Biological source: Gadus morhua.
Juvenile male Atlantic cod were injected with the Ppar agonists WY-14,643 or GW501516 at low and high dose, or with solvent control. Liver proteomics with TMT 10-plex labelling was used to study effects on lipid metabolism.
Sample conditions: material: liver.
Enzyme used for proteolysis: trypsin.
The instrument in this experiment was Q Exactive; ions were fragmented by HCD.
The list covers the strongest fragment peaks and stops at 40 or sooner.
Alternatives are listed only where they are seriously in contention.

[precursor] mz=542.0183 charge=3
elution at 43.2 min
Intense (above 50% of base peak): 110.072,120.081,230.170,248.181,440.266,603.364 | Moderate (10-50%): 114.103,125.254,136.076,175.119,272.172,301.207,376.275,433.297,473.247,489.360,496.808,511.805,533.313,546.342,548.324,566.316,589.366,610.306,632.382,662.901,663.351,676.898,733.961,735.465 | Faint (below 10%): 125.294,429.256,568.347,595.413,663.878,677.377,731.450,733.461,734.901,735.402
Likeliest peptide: [+229.1629]-K[+229.1629]YASNLLK[+229.1629], 0.90
Calculated monoisotopic mass: 1623.0328 Da
Precursor error: +0.2 ppm
Intensity explained: 18%
Bond coverage: 3 of 7
Residues the ladder does not order: K1-N5
Fragment ions: 230.170 -> cleaved tag, 376.275 -> y1, 136.076 -> imm. Y, 511.805 -> b5 2+, 489.360 -> y2, 733.461 -> b2-NH3, 568.347 -> b6 2+